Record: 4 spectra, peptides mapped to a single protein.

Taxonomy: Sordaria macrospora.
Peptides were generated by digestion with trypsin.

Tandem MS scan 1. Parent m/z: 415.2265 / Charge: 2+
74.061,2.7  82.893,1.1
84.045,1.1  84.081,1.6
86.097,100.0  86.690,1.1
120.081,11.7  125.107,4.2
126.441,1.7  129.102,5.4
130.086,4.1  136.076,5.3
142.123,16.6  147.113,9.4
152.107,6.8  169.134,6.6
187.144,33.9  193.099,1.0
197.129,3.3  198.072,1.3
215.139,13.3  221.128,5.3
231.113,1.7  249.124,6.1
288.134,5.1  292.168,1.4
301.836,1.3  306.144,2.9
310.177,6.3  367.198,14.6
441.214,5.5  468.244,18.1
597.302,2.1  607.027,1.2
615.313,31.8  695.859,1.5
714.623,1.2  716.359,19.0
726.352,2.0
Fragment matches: y1 +K at 147.113, y2 +Y at 310.177, y3 +G at 367.198, y4 +T at 468.244, y5 +F at 615.313, y6 +T at 716.359, b2 +LT at 215.139, y1-H2O at 129.102, y1-NH3 at 130.086, y5-H2O at 597.302, b2-H2O at 197.129, a2 at 187.144, int. TF-CO at 221.128, int. TF-H2O at 231.113, int. TF at 249.124, int. FTG-H2O at 288.134, int. FTG at 306.144, Imm-T at 74.061, Imm-K-NH3 at 84.081, Imm-L/I at 86.097, Imm-F at 120.081, Imm-Y at 136.076
Top candidate: LTFTGYK
ID confidence: 99%
Also possible: none

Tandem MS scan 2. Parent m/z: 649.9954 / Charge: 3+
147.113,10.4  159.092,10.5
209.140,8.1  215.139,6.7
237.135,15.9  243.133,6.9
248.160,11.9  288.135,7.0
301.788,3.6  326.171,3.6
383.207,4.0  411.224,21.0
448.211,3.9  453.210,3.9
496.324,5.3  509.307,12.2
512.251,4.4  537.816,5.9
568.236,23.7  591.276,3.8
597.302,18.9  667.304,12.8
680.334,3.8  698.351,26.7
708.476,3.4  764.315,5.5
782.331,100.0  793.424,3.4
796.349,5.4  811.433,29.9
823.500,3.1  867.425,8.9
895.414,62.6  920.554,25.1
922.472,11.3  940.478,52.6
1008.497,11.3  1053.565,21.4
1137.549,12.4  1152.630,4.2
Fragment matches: y1 +K at 147.113, y2 +T at 248.160, y3 +Y at 411.224, y4 +W at 597.302, y5 +T at 698.351, y6 +L at 811.433, y7 +E at 940.478, y8 +L at 1053.565, b2 +HV at 237.135, b4 +SE at 453.210, b5 +D at 568.236, b6 +V at 667.304, b7 +D at 782.331, b8 +L at 895.414, b8^2 at 448.211, b9 +L at 1008.497, b10 +E at 1137.549, y5-H2O at 680.334, y6-H2O at 793.424, y7-H2O at 922.472, b7-H2O at 764.315, a2 at 209.140, a8 at 867.425, int. LT at 215.139, int. LE at 243.133, int. TW at 288.135, Imm-W at 159.092
Top candidate: HVSEDVDLLELTWYTK
ID confidence: 99%
Also possible: none

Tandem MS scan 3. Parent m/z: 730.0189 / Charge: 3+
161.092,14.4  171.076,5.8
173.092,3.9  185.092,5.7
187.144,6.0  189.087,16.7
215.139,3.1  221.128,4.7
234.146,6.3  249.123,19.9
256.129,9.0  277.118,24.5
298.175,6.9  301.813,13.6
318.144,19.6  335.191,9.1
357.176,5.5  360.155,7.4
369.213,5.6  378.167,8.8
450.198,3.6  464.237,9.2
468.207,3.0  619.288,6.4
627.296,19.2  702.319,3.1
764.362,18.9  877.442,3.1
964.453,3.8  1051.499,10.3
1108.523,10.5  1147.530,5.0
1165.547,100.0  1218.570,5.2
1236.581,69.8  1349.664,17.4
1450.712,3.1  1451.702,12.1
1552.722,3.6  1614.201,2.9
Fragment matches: y2 +SK at 234.146, y3 +T at 335.191, y4 +E at 464.237, y5 +Y at 627.296, y6 +H at 764.362, y7 +L at 877.442, y9 +SS at 1051.499, y10 +G at 1108.523, y11 +G at 1165.547, y12 +A at 1236.581, y13 +L at 1349.664, y14 +T at 1450.712, b2 +ST at 189.087, y11-H2O at 1147.530, y12-H2O at 1218.570, b2-H2O at 171.076, b3-H2O at 318.144, a2 at 161.092, int. TA at 173.092, int. TL-CO at 187.144, int. TL at 215.139, int. TF-CO at 221.128, int. TF at 249.123, int. FE at 277.118, int. TFE-H2O at 360.155, int. TFE at 378.167
Top candidate: STFETATTLAGGSSLHYETSK
ID confidence: 99%
Also possible: none

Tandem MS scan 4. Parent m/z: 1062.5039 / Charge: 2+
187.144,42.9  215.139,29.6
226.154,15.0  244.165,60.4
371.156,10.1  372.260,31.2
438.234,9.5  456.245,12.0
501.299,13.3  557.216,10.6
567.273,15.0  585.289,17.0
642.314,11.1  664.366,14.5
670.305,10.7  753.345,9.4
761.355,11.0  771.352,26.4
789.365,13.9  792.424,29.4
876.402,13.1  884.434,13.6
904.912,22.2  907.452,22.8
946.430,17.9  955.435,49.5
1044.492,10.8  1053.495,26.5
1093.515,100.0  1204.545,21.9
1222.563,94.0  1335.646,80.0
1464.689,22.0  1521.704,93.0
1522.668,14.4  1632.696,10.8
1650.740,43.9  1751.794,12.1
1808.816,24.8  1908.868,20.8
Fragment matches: y2 +PK at 244.165, y3 +K at 372.260, y4 +E at 501.299, y5 +Y at 664.366, y6 +Q at 792.424, y7 +D at 907.452, y9 +GE at 1093.515, y10 +E at 1222.563, y11 +I at 1335.646, y12 +E at 1464.689, y13 +G at 1521.704, y13^2 at 761.355, y14 +E at 1650.740, y15 +T at 1751.794, y15^2 at 876.402, y16 +G at 1808.816, y16^2 at 904.912, y17^2 +T at 955.435, b2 +TL at 215.139, b8 at 789.365, y2-H2O at 226.154, y10-H2O at 1204.545, y17-H2O^2 at 946.430, b5-H2O at 456.245, b6-H2O at 585.289, b7-H2O at 642.314, b8-H2O at 771.352, b9-H2O at 884.434, a2 at 187.144, precursor-H2O^2 at 1053.495
Top candidate: TLTGTEGEIEGEDQYEKPK
ID confidence: 99%
Also possible: none

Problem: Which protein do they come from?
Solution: Autophagy-related protein 27 (SMACR_07783, A0A8S8ZI10).

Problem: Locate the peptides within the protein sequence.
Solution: STFETATTLAGGSSLHYETSK (125-145), LTFTGYK (159-165), TLTGTEGEIEGEDQYEKPK (182-200), HVSEDVDLLELTWYTK (239-254).

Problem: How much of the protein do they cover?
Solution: 63 of 389 residues covered (16%).